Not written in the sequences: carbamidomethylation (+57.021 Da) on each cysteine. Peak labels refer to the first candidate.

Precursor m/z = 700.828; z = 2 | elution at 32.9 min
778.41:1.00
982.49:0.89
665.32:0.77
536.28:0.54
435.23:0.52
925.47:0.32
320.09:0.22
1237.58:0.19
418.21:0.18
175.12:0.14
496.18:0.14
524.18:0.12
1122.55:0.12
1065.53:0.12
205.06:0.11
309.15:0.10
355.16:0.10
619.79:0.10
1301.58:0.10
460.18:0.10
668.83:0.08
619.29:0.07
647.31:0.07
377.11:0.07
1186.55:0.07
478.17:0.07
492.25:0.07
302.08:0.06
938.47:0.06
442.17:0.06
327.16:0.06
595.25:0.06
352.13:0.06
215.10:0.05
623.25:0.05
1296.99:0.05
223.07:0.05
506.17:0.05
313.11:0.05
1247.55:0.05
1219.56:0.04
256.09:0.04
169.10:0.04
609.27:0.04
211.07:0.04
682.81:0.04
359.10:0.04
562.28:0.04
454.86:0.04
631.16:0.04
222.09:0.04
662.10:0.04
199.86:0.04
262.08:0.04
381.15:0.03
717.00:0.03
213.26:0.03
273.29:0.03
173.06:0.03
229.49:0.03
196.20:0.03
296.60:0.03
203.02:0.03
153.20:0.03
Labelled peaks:
175.12 y1
435.23 y3
536.28 y4
665.32 y5
778.41 y6
925.47 y7
982.49 y8
1186.55 y10
1301.58 y11
215.10 b2
623.25 b6
418.21 y3-17
647.31 y5-18
1065.53 y9-64
1122.55 y10-64
1237.58 y11-64
355.16 b4-64
595.25 a6
668.83 parent-64^2+
173.06 internal N[Deamidated]G
205.06 internal GM[Oxidation]
262.08 internal GM[Oxidation]G
320.09 internal N[Deamidated]GM[Oxidation]
352.13 internal M[Oxidation]GF
377.11 internal N[Deamidated]GM[Oxidation]G
Top candidate: VN[Deamidated]GM[Oxidation]GFIETPYR (confidence 99%)
PTMs: deamidation on N2 and oxidation on M4 | Matched intensity: 74% | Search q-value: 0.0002 | Organism: Flavobacterium johnsoniae | Measured neutral mass: 1399.641 Da | Stretches of unproven order: G3-M4, P10-Y11

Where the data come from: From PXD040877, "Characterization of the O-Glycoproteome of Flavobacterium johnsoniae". The sample comes from Flavobacterium johnsoniae UW101. Conditions of this sample: strain: UW101; material: soluble fraction; extract: SDS-PAGE gel bands, trypsin digest. The protease here was trypsin. Measured on Orbitrap Fusion Lumos.